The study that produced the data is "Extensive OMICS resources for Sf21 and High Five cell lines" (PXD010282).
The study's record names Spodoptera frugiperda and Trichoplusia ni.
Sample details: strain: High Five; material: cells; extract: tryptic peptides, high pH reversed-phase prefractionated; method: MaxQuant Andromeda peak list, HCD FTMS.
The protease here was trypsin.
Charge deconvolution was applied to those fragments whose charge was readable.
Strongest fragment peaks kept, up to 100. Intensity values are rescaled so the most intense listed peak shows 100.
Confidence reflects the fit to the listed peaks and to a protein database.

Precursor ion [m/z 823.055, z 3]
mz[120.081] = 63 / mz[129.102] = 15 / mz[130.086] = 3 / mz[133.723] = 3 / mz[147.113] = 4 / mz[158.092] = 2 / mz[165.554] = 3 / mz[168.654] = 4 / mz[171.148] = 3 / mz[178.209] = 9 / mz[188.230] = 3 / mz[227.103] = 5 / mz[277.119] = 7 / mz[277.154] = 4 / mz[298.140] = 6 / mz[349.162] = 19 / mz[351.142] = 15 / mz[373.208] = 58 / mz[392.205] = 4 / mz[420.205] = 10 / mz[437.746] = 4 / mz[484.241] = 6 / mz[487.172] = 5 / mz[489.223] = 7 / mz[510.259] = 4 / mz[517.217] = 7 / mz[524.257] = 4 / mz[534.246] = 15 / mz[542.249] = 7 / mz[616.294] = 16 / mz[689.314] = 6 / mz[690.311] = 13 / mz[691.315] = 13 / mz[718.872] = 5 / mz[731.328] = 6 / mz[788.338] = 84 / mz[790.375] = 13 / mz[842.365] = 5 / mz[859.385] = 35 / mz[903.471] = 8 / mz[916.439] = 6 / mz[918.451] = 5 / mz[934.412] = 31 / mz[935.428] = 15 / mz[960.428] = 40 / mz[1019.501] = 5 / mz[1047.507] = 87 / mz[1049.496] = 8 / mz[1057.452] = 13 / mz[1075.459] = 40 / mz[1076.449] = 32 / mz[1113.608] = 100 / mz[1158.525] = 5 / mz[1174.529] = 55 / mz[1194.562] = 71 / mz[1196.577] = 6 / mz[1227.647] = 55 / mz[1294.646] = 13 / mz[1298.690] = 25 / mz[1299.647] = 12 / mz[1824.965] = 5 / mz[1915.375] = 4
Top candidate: FETKPDSELFVVDTAGDNEPEK, 99%
PTMs: none | Chemical formula: C108H163N25O41 | Matched intensity: 59% | Bond coverage: 13 of 21 | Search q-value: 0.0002 | Protein's organism: Trichoplusia ni
Fragment matches: 147.113 y1 | 373.208 y3 | 616.294 y5 | 731.328 y6 | 788.338 y7 | 859.385 y8 | 960.428 y9 | 1075.459 y10 | 1174.529 y11 | 277.119 b2 | 934.412 b8 | 1047.507 b9 | 524.257 b9^2+ | 1194.562 b10 | 129.102 y1-H2O | 130.086 y1-NH3 | 484.241 y4-H2O | 842.365 y8-NH3 | 1057.452 y10-H2O | 1019.501 a9 | 227.103 internal EP | 542.249 internal PDSEL | 689.314 internal PDSELF | 120.081 immonium F